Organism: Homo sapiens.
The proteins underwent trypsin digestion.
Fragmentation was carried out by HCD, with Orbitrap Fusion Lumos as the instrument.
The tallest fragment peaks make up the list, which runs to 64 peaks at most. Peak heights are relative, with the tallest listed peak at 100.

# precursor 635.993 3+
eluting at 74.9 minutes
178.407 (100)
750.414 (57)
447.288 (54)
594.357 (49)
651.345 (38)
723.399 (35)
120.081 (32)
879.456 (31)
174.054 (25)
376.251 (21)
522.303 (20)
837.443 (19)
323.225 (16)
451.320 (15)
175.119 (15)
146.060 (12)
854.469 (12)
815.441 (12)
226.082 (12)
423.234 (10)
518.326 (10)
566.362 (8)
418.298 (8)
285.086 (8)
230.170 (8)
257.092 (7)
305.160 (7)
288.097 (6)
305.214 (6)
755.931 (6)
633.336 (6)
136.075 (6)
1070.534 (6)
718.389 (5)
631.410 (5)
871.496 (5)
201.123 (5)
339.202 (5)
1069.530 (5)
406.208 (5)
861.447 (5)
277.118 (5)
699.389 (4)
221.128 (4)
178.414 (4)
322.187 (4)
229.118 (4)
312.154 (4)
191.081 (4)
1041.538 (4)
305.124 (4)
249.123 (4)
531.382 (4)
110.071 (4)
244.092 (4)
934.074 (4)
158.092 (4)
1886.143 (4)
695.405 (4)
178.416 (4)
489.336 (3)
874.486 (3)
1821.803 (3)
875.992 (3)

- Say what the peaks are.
    750.41 y6
  447.29 b2
  594.36 b3
  651.35 y5
  723.40 b4
  120.08 F immonium
  879.46 y7
  376.25 b1
  522.30 y4
  837.44 b5
  175.12 y1
  226.08 internal EN-H2O
  423.23 y3
  566.36 a3
  305.16 y2-NH3
  305.21 cleaved tag
  633.34 y5-H2O
  1070.53 y8 M+1
  201.12 internal VT
  1069.53 y8
  406.21 y3-NH3
  861.45 y7-H2O
  277.12 internal FE
  221.13 internal TF-CO
  322.19 y2
  229.12 internal EV
  305.12 internal NW[Trp->Kynurenin]
  249.12 internal TF
  244.09 internal EN
  158.09 y1-NH3
  695.41 a4

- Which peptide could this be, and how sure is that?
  {"[TMTpro]-AAFENW[Trp->Kynurenin]EVEVTFR": "good, 90%"}

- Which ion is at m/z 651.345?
  That peak, m/z 651.345, is y5: the last 5 residues (EVTFR), charge 1+.